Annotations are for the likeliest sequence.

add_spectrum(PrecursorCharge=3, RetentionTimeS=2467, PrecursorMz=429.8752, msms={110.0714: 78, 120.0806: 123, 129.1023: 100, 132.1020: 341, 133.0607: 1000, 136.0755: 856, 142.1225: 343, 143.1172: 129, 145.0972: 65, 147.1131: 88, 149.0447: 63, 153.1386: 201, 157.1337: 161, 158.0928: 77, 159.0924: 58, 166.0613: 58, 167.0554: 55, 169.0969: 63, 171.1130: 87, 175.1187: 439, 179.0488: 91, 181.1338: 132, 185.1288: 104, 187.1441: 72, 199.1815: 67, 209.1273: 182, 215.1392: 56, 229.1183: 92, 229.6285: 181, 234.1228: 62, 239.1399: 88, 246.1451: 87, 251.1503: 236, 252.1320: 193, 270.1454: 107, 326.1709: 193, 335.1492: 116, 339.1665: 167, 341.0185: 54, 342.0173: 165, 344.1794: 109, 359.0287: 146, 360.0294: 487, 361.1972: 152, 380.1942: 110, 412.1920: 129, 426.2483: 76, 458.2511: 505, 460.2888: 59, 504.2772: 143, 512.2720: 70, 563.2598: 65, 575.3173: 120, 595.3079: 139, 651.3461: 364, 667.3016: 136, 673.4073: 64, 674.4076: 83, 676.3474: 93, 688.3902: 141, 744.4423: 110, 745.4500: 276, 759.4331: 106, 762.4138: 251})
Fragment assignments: 175.1187 y1 +R, 361.1972 y2 +W, 458.2511 y3 +P, 229.6285 y3²⁺, 251.1503 b2 +LH, 380.1942 b3 +E, 667.3016 b6 +ATD, 158.0928 y1-NH3, 110.0714 imm(H), 136.0755 imm(Y), 159.0924 imm(W)
Ranking:
  LHEATDYPWR - 0.99
PTMs: none; Molecular formula: C59H82N16O17; Precursor error: -0.5 ppm; Intensity explained: 26%; Backbone bonds with an ion: 6 of 9; Protein: Laminin subunit gamma-1 (LAMC1, P11047); Location: 627-636; Order not shown by the fragments: L1-H2, A4-D6

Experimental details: Material from Homo sapiens was analysed. Experimental condition: material: laser-microdissected kidney biopsy tissue (FFPE); clinical group: idiopathic nephrotic syndrome. Proteins were proteolysed with trypsin. For these measurements the instrument was Orbitrap Exploris 480 and fragmentation was done by HCD.